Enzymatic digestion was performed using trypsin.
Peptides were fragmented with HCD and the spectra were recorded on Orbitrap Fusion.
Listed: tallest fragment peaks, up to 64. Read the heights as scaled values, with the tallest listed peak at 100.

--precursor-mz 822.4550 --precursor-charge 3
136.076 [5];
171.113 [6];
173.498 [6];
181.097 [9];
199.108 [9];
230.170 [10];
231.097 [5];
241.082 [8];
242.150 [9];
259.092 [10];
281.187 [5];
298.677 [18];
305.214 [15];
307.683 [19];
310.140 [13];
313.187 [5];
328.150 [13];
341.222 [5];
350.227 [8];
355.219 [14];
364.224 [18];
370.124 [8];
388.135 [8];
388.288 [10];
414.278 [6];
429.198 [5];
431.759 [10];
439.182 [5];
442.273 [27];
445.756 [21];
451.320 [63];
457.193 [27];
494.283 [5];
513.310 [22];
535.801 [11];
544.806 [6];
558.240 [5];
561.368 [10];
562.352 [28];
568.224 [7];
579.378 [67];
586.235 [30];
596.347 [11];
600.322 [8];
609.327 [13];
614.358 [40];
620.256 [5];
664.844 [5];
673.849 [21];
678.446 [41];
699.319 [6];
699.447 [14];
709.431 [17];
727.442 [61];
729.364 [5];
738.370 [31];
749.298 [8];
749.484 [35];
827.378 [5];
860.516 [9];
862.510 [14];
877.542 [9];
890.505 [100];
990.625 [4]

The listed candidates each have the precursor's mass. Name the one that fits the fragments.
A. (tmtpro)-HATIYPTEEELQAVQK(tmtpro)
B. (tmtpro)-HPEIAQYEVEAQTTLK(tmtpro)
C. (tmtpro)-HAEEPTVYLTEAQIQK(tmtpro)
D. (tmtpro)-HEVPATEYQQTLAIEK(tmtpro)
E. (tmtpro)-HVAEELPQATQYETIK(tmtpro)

Option A: (tmtpro)-HATIYPTEEELQAVQK(tmtpro). Compare the matched b and y ions: 19 for A, 2 for B, 4 for C, 2 for D and 2 for E.

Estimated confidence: very strong
Fragment ions:
136.076  immonium Y
171.113  int AV
181.097  int PT-H2O
199.108  int PT
231.097  int TE
241.082  int EE-H2O
242.150  int LQ
259.092  int EE
298.677  b3-H2O^2
305.214  tag ion
307.683  b3^2
310.140  int PTE-H2O
313.187  int LQA
328.150  int PTE
355.219  b4-H2O^2
364.224  b4^2
370.124  int EEE-H2O
388.135  int EEE
414.278  a1
442.273  b1
445.756  b5^2
451.320  y1
457.193  int PTEE
494.283  b6^2
513.310  b2
535.801  b7-H2O^2
544.806  b7^2
561.368  y2-H2O
562.352  y2-NH3
579.378  y2
586.235  int PTEEE
596.347  b3-H2O
600.322  b8-H2O^2
609.327  b8^2
614.358  b3
664.844  b9-H2O^2
673.849  b9^2
678.446  y3
699.319  int PTEEEL
699.447  a4
709.431  b4-H2O
727.442  b4
729.364  b10-H2O^2
738.370  b10^2
749.484  y4
860.516  y5-NH3
862.510  a5
877.542  y5
890.505  b5
990.625  y6